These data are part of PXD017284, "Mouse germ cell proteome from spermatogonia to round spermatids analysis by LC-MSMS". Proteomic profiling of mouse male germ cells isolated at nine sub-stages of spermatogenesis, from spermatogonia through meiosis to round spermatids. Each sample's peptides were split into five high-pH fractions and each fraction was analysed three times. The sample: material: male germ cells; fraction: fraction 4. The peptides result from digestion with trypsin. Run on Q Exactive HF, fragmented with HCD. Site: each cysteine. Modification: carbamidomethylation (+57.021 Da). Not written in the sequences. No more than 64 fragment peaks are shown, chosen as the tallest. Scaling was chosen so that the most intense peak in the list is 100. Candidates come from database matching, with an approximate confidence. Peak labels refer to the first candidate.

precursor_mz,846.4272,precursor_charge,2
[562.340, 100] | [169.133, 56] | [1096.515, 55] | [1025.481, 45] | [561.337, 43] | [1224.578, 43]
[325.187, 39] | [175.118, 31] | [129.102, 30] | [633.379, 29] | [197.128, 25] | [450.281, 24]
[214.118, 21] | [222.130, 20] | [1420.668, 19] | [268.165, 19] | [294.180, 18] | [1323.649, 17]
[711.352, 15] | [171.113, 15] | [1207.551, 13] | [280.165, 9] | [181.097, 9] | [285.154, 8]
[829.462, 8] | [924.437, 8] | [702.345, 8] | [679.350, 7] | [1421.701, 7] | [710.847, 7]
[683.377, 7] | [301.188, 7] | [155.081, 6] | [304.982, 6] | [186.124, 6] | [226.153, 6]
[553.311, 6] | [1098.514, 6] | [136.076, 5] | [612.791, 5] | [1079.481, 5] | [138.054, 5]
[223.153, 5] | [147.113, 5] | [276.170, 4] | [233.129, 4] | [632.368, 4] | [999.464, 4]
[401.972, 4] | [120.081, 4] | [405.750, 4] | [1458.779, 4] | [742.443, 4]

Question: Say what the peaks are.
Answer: F immonium (120.081) | b2 (171.113) | y1 (175.118) | PVQ internal (325.187) | y3 (450.281) | y10(2+) (612.791) | y5 (679.350) | y12-NH3(2+) (702.345) | y12(2+) (710.847) | y7 (924.437) | y8 (1025.481) | y9-NH3 (1079.481) | y9 (1096.515) | y10-NH3 (1207.551) | y10 (1224.578) | y11 (1323.649)

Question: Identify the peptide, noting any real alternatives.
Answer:
* IGTPVQATNMNDFKR: 99%

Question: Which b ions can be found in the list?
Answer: b2.

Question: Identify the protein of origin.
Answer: Thioredoxin-like protein 1 (Txnl1, Q8CDN6), residues 266 to 280.

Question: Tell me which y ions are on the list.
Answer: y1, y3, y5, y7, y8, y9, y10, y11 and y12.

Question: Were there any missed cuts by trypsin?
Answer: Yes, 1: after K14.